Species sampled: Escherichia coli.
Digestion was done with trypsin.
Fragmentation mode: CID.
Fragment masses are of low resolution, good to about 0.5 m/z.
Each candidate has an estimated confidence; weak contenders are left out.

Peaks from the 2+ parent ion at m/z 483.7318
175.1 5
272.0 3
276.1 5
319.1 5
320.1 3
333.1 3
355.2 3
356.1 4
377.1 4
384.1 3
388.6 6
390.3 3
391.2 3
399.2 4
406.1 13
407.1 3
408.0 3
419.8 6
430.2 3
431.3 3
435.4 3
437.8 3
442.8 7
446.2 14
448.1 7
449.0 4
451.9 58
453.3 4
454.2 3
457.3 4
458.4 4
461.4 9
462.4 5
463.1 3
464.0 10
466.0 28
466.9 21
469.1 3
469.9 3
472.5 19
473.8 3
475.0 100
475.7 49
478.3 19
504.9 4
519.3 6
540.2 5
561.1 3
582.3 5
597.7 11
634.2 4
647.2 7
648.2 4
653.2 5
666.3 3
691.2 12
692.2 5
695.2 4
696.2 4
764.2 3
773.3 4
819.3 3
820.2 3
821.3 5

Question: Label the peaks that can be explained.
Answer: 319.1 [y(3)], 406.1 [y(4)], 519.3 [y(5)], 647.2 [y(6)], 819.3 [y(8)], 320.1 [b(3)], 448.1 [b(4)], 561.1 [b(5)], 430.2 [b(4)-H2O], 475.0 [parent-H2O 2+], 407.1 [y(4) M+1]

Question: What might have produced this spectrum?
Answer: M(+15.99)GDQLSTAK
Confidence in the match: near certain, 99%

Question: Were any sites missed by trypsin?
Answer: No missed cleavages.

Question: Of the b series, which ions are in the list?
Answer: b3, b4 and b5.

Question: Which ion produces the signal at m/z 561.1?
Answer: The m/z 561.1 peak is b(5), meaning the first 5 residues (MGDQL), charge 1+.

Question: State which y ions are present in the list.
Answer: y3, y4, y5, y6 and y8.